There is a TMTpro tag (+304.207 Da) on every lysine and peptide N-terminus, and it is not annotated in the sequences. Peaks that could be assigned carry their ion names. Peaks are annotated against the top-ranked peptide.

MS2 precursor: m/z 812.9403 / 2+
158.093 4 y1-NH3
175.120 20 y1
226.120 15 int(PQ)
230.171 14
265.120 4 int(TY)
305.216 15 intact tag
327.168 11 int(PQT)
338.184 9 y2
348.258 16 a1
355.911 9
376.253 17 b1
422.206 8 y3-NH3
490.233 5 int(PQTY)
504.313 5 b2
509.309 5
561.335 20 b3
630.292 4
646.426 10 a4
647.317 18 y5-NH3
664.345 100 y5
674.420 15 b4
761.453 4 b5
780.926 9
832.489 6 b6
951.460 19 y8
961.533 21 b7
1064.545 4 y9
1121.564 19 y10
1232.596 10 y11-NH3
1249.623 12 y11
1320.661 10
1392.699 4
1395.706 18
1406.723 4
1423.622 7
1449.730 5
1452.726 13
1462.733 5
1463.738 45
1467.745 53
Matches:
  AQGISAEPQTYR 0.99
PTMs: only the fixed ones
Monoisotopic mass: 1623.8541 Da
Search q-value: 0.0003
Measured neutral mass: 1623.866 Da
Order not shown by the fragments: P8-T10

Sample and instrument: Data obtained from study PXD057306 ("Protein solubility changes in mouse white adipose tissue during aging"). The origin of the sample is Mus musculus. Sample conditions: run type: fraction series; material: white adipose tissue; fraction: basic pH reverse phase fraction 19. Enzyme: trypsin. Spectra from Q Exactive HF, fragmentation method HCD.